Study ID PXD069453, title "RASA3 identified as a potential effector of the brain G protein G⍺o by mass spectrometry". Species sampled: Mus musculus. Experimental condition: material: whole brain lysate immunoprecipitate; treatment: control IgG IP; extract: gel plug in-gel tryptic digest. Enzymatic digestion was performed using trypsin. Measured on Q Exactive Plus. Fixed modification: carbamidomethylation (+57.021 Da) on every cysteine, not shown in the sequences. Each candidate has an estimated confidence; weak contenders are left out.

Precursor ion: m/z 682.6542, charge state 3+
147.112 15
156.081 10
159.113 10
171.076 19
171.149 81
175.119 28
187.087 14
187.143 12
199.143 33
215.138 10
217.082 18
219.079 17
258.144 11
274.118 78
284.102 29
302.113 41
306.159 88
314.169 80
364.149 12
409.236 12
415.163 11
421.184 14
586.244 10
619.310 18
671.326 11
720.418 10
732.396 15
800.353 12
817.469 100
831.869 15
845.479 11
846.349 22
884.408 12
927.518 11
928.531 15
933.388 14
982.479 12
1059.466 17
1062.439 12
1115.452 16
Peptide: VVDAPGGGSM[Oxidation]LVM[Oxidation]EHLDMR - 90%
Mods: oxidation on M10 and oxidation on M13; Elemental formula: C84H140N24O29S3; Calculated mass: 2044.9380 Da; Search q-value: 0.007; From protein: Ketosamine-3-kinase (Fn3krp, Q8K274); Organism: Mus musculus; Observed mass: 2044.941 Da
Ion assignments: y2 306.159, a2 171.149, b3 314.169, b2 199.143, y1 175.119, y3 421.184, y8-CH4SO 982.479, y5 671.326